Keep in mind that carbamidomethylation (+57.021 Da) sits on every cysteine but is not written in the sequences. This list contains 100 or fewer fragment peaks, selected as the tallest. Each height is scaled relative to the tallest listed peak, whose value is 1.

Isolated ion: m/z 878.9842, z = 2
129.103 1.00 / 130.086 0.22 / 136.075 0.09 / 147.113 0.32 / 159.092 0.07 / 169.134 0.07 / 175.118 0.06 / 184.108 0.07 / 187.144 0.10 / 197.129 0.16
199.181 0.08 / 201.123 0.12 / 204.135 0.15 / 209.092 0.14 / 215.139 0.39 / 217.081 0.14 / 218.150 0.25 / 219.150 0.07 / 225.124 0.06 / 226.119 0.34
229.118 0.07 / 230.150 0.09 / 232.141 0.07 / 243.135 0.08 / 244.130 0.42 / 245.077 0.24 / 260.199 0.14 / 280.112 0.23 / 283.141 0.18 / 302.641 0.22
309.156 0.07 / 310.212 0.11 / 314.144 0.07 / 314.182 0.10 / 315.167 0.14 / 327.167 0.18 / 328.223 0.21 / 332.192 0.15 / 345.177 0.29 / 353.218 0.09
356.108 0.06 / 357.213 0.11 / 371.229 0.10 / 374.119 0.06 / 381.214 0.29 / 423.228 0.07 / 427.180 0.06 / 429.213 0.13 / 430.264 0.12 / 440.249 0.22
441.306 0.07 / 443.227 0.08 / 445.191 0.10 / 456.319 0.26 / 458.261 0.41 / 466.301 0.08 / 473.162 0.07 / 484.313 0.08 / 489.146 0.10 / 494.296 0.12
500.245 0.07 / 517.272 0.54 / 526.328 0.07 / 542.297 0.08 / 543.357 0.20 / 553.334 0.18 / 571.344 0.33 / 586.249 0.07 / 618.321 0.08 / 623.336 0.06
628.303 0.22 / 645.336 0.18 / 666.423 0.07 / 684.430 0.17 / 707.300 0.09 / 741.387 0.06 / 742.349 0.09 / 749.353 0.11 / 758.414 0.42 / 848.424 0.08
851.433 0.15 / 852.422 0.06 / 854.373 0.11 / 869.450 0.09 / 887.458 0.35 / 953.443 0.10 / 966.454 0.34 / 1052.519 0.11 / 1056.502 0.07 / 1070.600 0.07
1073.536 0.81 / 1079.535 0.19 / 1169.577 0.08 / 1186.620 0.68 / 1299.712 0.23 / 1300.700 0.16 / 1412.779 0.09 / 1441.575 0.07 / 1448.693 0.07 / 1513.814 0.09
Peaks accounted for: 147.11 is y1 | 204.14 is y2 | 332.19 is y3 | 517.27 is y5 | 645.34 is y6 | 758.41 is y7 | 887.46 is y8 | 1073.54 is y9 | 1186.62 is y10 | 1299.71 is y11 | 1412.78 is y12 | 244.13 is b2 | 345.18 is b3 | 458.26 is b4 | 571.34 is b5 | 684.43 is b6 | 129.10 is y1-H2O | 130.09 is y1-NH3 | 314.18 is y3-H2O | 315.17 is y3-NH3 | 443.23 is y4-NH3 | 500.25 is y5-NH3 | 628.30 is y6-NH3 | 741.39 is y7-NH3 | 869.45 is y8-H2O | 1056.50 is y9-NH3 | 226.12 is b2-H2O | 327.17 is b3-H2O | 440.25 is b4-H2O | 553.33 is b5-H2O | 666.42 is b6-H2O | 430.26 is a4 | 187.14 is int TL-CO | 197.13 is int TL-H2O | 215.14 is int TL | 225.12 is int EL-H2O | 230.15 is int KT | 243.14 is int EL | 310.21 is int TLI-H2O | 314.14 is int QGQ | 328.22 is int TLI | 429.21 is int IWE | 441.31 is int TLII | 456.32 is int KTLI | 542.30 is int IIWE | 159.09 is imm. W
First choice: DKTLIIWELQGQQGK
Estimated probability: 0.99
Molecular formula: C79H129N21O24 | Error: +1.1 ppm | Explained intensity: 63% | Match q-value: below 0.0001 | Source protein: Small ribosomal subunit protein RACK1 (EmuJ_001132500, A0A068YN68) | Organism: Echinococcus multilocularis

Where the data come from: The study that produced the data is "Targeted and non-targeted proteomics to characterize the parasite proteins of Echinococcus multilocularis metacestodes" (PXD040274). The sample material stems from Echinococcus multilocularis. The sample: material: metacestode vesicle tissue; method: nanoLC C18, Q Exactive, data-dependent label-free. Protease for the digest: trypsin. Fragmentation | HCD.